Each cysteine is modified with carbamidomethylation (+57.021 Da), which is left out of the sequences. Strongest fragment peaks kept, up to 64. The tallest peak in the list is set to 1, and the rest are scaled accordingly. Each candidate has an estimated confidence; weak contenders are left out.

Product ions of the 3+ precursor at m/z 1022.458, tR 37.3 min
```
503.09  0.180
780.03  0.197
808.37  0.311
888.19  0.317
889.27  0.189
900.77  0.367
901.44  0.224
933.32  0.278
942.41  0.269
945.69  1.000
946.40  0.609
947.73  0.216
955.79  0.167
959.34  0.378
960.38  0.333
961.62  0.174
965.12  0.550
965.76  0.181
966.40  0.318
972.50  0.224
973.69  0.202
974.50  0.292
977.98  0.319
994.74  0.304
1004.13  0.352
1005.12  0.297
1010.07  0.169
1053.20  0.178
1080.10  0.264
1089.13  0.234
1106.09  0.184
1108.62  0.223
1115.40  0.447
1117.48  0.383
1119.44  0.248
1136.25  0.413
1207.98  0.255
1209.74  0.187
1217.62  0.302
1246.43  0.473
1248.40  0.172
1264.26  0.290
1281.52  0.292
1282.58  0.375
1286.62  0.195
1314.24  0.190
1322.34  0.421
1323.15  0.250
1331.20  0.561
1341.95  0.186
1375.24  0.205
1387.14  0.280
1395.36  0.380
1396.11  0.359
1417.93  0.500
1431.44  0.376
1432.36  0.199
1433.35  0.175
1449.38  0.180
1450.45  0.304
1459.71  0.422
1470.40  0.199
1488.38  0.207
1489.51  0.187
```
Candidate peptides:
- ETPWHGQGQDQGQGPSQESAAEQGAVEKQ with an M+1 precursor | strong, 90%
Mods: none | Share of listed intensity explained: 52% | Backbone bonds with an ion: 15 of 28 | Measured neutral mass: 3064.352 Da (M+1 peak)
Annotated peaks: {"y4": 503.09, "y8": 888.19, "y9": 959.34, "y11": 1117.48, "y12": 1246.43, "y15 2+": 780.03, "y16 2+": 808.37, "y18 2+": 900.77, "y19 2+": 965.12, "y22 2+": 1115.40, "y27 2+": 1417.93, "y27 3+": 945.69, "b10": 1136.25, "b11": 1264.26, "b13": 1449.38, "b18 2+": 974.50, "b20 2+": 1053.20, "b21 2+": 1089.13, "b23 2+": 1217.62, "b25 2+": 1281.52, "b26 2+": 1331.20, "b27 2+": 1395.36, "b28 2+": 1459.71, "y9-NH3": 942.41, "y22-H2O 2+": 1106.09, "b13-H2O": 1431.44, "y8 iso1": 889.27, "b13-H2O iso1": 1432.36}

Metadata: Protein cleavage by trypsin. These are CID spectra. Fragment tolerance: 0.5 m/z.